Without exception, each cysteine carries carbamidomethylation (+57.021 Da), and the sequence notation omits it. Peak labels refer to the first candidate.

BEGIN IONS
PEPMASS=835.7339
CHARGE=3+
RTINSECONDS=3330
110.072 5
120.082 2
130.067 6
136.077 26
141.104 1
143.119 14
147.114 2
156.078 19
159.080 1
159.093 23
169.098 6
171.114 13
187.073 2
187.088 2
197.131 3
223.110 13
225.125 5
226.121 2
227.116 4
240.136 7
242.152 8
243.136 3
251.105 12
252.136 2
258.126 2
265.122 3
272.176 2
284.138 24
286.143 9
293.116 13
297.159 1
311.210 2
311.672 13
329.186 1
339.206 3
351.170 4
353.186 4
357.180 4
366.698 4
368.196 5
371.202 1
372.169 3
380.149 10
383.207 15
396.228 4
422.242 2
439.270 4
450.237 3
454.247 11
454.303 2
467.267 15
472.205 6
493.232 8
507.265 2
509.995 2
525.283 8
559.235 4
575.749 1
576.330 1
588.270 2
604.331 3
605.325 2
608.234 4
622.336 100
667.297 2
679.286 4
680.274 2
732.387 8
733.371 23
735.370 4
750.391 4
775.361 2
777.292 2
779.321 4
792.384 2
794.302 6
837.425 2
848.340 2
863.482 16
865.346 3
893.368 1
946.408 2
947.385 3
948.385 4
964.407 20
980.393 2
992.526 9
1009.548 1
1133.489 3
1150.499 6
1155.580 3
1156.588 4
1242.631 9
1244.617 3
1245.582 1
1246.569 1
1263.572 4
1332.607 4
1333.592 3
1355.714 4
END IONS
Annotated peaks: {"110.07": "immonium H", "136.08": "immonium Y", "141.10": "int. PA-CO", "143.12": "a2", "156.08": "y1", "159.08": "int. DA-CO", "159.09": "immonium W", "169.10": "int. PA", "171.11": "b2", "187.07": "int. DA", "223.11": "int. SY-CO", "225.13": "int. EL-H2O", "226.12": "int. QP", "227.12": "y2", "240.14": "int. PAA", "242.15": "int. LQ", "243.14": "int. EL", "251.11": "int. SY", "258.13": "int. AW", "265.12": "int. YE-CO", "284.14": "y3", "286.14": "b3", "293.12": "int. YE", "297.16": "int. QPA", "311.67": "y7^2", "329.19": "a4", "339.21": "int. LQP", "357.18": "b4", "368.20": "int. QPAA", "372.17": "int. NAW", "380.15": "int. SYE", "383.21": "y4", "396.23": "int. PAAVG", "454.25": "y5", "467.27": "int. PAAVGA", "472.21": "b5", "493.23": "int. LSYE", "525.28": "y6", "559.24": "b6", "622.34": "y7", "733.37": "y8-NH3", "750.39": "y8", "779.32": "b8", "863.48": "y9", "893.37": "b9", "946.41": "b10-H2O", "947.39": "b10-NH3", "964.41": "b10", "992.53": "y10", "1150.50": "b11", "1155.58": "y11", "1156.59": "y11 M+1", "1242.63": "y12", "1263.57": "b12", "1332.61": "b13-H2O", "1333.59": "b13-NH3", "1355.71": "y13"}
Interpretation: AVDADSGYNAWLSYELQPAAVGAH
Estimated probability: 99%
Theoretical neutral mass: 2504.1608 Da
Precursor error: +7.6 ppm
Backbone bonds with an ion: 21 of 23
Protein match: Protocadherin alpha-12 (PCDHA12, Q9UN75)
Position in protein: 596-619
Observed mass: 2504.180 Da
Residues whose order the peaks leave open: A1-V2, G7-Y8

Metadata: Taxon: Homo sapiens. Fragmentation method: HCD.